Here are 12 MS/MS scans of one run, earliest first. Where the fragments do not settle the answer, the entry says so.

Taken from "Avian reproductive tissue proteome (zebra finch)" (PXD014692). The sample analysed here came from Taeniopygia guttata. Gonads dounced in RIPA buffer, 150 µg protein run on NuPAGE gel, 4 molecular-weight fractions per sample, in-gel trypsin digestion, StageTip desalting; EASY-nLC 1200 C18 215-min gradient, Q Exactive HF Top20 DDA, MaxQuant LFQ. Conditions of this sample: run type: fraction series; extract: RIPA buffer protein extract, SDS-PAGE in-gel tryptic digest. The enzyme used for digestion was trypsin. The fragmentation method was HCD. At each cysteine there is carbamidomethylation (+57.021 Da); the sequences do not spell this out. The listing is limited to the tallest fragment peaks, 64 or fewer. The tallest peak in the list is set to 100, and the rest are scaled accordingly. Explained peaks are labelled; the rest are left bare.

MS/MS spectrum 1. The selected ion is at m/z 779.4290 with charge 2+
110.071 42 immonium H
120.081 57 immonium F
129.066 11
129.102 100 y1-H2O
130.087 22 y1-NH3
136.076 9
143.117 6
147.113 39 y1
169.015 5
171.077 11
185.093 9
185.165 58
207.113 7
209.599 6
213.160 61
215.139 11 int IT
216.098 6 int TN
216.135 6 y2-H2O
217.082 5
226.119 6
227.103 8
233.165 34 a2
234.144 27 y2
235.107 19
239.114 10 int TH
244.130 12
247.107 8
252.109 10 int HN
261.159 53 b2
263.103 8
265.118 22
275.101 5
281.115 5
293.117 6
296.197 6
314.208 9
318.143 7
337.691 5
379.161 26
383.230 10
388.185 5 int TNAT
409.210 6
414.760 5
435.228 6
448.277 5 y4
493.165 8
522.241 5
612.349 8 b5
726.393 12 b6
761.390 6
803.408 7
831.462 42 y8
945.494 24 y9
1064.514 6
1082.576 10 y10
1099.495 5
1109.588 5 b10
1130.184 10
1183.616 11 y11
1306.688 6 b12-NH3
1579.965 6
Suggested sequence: FLITHNPTNATLSK picked at isotope +1
Estimated probability: 99%
Also possible: none
Modifications: none
Molecular formula: C70H113N19O21
Calculated monoisotopic mass: 1555.8358 Da
Intensity explained: 56%
Measured neutral mass: 1556.843 Da (M+1 peak)

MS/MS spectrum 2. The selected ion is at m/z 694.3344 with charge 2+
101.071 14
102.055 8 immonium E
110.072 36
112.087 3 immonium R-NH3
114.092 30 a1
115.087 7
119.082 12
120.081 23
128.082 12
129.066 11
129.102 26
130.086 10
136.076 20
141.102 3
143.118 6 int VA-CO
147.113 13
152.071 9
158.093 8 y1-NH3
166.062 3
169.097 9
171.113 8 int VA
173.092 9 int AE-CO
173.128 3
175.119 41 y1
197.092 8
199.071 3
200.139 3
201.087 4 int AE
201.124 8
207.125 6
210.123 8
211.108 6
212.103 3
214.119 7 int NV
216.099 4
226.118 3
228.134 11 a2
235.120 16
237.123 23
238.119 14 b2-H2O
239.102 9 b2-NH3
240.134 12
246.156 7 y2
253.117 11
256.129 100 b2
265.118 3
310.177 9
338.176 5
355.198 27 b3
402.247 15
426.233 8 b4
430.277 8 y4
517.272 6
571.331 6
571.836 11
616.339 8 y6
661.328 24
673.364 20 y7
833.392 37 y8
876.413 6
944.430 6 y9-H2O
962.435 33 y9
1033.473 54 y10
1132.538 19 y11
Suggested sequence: [Acetyl]-VNVAECGGEALAR
Estimated probability: 75%
Also possible: none
Measured neutral mass: 1386.654 Da

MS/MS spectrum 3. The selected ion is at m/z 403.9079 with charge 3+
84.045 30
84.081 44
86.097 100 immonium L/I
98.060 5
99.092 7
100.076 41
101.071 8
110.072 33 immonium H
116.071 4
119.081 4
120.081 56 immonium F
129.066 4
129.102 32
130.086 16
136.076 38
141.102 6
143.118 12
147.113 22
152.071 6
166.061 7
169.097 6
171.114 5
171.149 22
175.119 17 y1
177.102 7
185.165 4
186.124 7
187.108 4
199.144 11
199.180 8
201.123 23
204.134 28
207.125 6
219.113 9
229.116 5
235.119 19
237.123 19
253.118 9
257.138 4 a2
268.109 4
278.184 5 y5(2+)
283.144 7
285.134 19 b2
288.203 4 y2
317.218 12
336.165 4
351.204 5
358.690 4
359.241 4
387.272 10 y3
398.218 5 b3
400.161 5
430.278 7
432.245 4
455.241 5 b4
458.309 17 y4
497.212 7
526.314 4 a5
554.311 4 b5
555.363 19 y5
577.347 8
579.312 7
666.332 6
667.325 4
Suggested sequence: FHLGVTPAVLR
Estimated probability: 99%
Also possible: none
Modifications: none
Molecular formula: C57H92N16O13
Calculated monoisotopic mass: 1208.7030 Da
Precursor error: -0.9 ppm
Intensity explained: 35%
Measured neutral mass: 1208.702 Da
Termini: one end was not made by the enzyme

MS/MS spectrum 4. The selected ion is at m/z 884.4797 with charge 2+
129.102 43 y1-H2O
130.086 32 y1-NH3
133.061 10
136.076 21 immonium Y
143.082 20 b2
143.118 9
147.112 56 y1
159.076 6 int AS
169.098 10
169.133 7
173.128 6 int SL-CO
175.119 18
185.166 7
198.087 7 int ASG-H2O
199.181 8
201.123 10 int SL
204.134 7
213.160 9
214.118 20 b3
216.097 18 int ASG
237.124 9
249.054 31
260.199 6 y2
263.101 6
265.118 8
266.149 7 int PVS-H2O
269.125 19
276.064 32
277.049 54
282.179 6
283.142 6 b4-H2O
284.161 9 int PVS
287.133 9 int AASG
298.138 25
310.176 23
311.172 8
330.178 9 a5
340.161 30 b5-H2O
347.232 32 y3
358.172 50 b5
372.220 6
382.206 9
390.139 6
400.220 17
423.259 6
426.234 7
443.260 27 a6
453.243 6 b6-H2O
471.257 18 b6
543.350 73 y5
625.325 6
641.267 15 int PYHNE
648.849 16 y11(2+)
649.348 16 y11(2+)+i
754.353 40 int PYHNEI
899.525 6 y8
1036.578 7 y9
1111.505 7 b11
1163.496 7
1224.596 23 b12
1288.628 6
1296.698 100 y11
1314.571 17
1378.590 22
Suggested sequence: AAASGIPYHNEIPVSLK picked at isotope +1
Estimated probability: 99%
Also possible: none
Modifications: none
Molecular formula: C80H127N21O24
Calculated monoisotopic mass: 1765.9363 Da
Intensity explained: 64%
Measured neutral mass: 1766.945 Da (M+1 peak)

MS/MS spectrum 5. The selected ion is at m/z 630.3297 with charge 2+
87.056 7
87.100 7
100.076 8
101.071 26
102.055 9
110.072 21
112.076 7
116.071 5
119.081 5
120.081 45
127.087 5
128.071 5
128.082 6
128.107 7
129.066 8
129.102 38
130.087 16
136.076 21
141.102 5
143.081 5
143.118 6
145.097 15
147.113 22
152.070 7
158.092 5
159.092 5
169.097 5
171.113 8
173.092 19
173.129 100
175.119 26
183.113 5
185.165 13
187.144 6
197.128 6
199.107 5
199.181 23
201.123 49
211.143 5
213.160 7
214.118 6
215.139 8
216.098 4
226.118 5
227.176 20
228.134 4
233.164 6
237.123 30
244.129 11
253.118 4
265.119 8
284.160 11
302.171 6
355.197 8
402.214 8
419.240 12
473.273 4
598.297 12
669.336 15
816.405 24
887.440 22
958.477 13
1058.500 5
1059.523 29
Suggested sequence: unidentified
Measured neutral mass: 1258.645 Da

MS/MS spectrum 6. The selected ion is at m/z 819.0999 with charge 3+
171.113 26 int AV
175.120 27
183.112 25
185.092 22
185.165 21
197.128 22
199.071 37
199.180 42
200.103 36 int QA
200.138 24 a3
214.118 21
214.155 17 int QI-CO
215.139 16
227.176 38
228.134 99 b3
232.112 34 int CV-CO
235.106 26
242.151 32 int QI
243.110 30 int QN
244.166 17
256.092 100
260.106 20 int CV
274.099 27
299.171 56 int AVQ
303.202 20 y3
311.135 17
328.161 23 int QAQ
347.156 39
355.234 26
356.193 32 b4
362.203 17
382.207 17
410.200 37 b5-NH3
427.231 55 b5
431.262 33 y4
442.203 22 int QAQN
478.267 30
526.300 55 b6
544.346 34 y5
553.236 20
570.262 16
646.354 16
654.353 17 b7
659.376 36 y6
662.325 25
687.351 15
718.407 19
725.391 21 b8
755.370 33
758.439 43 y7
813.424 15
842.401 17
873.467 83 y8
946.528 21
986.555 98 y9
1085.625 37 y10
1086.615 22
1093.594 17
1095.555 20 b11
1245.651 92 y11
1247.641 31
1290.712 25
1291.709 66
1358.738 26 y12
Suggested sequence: GAVQAVQAQNQICVLDVDIQGVK picked at isotope +2
Estimated probability: 98%
Also possible: none
Modifications: only the fixed ones
Molecular formula: C104H177N31O35S
Calculated monoisotopic mass: 2452.2744 Da
Intensity explained: 55%
Measured neutral mass: 2454.278 Da (M+2 peak)

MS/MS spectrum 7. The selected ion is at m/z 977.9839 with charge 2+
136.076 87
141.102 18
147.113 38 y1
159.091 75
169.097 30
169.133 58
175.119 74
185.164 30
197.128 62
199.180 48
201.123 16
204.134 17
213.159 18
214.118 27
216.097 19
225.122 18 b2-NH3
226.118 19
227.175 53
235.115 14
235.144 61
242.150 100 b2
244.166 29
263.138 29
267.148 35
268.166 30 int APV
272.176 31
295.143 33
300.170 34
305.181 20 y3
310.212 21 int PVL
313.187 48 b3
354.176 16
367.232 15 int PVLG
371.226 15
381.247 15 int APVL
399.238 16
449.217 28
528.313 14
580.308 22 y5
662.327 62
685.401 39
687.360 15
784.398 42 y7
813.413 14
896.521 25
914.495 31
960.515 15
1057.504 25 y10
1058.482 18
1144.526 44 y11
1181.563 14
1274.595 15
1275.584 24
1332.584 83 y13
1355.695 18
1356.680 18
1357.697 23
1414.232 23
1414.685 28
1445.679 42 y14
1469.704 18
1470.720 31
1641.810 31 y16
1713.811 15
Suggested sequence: LQAPVLGMSSADGFFQGTK picked at isotope +1
Estimated probability: 90%
Also possible: none
Modifications: none
Molecular formula: C87H136N22O27S
Calculated monoisotopic mass: 1952.9666 Da
Intensity explained: 29%
Measured neutral mass: 1953.953 Da (M+1 peak)

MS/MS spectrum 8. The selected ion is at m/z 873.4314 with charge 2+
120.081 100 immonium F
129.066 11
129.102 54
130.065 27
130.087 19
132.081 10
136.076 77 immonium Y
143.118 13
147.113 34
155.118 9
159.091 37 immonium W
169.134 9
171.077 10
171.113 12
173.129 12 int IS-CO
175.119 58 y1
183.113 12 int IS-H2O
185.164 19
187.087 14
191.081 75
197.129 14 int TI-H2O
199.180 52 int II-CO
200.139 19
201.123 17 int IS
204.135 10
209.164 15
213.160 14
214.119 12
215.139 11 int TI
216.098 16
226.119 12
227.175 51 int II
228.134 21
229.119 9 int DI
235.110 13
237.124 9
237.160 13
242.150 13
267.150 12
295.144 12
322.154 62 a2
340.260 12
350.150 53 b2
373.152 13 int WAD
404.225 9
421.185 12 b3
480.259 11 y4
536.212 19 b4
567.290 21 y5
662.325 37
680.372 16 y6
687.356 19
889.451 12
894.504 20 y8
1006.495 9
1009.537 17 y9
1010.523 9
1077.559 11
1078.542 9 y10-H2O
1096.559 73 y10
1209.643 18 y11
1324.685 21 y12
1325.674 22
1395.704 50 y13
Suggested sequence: YWADISDTIISGTFR picked at isotope +1
Estimated probability: 99%
Also possible: none
Modifications: none
Molecular formula: C80H117N19O25
Calculated monoisotopic mass: 1743.8468 Da
Intensity explained: 57%
Measured neutral mass: 1744.848 Da (M+1 peak)

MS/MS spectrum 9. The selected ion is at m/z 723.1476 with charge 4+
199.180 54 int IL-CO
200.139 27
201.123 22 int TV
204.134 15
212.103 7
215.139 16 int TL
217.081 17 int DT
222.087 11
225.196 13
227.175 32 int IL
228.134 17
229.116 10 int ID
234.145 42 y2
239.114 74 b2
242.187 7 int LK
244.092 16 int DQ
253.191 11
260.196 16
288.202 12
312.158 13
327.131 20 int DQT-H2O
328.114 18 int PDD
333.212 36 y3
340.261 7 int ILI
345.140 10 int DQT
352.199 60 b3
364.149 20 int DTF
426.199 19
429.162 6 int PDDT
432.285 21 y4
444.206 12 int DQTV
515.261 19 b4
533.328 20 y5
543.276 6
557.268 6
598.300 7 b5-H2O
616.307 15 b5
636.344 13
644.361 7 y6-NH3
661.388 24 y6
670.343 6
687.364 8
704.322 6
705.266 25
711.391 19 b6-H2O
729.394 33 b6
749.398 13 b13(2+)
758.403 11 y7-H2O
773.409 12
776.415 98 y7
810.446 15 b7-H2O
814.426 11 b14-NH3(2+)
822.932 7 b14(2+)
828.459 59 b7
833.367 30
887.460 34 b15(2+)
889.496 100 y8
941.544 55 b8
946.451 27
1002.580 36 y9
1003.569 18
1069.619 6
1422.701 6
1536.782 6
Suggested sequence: THLYTLVLKPDDTFEILIDQTVVSK picked at isotope +1
Estimated probability: 99%
Also possible: none
Modifications: none
Molecular formula: C133H214N30O41
Calculated monoisotopic mass: 2887.5583 Da
Intensity explained: 76%
Measured neutral mass: 2888.561 Da (M+1 peak)

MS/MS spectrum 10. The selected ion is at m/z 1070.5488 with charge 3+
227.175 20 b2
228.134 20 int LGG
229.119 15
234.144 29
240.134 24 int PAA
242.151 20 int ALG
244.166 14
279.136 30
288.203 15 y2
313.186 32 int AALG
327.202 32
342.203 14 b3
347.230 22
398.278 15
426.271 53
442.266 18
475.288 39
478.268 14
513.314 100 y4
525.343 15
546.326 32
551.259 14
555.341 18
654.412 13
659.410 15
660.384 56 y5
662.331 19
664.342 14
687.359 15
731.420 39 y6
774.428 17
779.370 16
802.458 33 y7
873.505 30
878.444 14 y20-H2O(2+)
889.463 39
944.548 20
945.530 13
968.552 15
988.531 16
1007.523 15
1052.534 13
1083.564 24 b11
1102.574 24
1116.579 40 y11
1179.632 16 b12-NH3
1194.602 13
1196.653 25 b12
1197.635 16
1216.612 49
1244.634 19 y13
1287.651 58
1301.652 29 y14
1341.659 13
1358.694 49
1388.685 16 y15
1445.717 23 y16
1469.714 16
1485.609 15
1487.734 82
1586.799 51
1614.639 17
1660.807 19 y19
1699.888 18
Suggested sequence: LLDLSGNGLEALPAALGGTGSGGAGDAAAAFPQLR picked at isotope +1
Estimated probability: 45%
Also possible: LLDLSGN[Deamidated]GLEALPAALGGTGSGGAGDAAAAFPQLR (confidence 45%)
Deamidation and a 13C precursor both add about 1 Da.
Measured neutral mass: 3208.625 Da (M+1 peak)

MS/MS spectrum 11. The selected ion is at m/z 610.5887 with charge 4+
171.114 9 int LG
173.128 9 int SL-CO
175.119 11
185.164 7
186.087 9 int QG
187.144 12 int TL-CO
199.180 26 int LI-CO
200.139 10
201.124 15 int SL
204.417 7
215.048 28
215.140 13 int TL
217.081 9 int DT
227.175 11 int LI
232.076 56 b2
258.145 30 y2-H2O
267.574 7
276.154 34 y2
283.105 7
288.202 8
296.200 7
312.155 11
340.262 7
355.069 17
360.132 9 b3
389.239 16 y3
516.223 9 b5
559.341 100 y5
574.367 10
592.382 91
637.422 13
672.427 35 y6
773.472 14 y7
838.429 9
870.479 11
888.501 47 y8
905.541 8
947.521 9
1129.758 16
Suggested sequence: ACQGVSLVIHTASLIDTLGLIEK picked at isotope +1
Estimated probability: 90%
Also possible: none
Modifications: only the fixed ones
Molecular formula: C107H184N28O34S
Calculated monoisotopic mass: 2437.3250 Da
Intensity explained: 61%
Measured neutral mass: 2438.326 Da (M+1 peak)

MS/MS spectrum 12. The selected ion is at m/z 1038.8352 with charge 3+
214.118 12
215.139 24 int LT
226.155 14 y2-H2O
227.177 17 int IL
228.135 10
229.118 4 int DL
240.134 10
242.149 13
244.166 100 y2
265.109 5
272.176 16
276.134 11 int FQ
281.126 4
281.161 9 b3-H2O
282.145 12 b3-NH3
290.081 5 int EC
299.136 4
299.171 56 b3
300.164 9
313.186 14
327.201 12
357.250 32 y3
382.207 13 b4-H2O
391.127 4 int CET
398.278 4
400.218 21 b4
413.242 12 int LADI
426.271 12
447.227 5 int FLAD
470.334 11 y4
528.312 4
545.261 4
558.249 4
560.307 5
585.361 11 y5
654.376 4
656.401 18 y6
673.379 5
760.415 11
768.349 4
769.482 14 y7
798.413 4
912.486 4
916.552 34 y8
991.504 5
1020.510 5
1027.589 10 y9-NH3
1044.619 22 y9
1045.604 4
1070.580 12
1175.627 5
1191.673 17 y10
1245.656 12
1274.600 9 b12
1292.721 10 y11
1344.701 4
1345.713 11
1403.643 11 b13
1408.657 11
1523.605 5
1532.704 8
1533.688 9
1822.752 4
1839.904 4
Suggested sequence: NALTYSDLSHTAEECETFQFLADILPK picked at isotope +1
Estimated probability: 99%
Also possible: none
Modifications: only the fixed ones
Molecular formula: C138H209N33O47S
Calculated monoisotopic mass: 3112.4699 Da
Intensity explained: 65%
Measured neutral mass: 3113.484 Da (M+1 peak)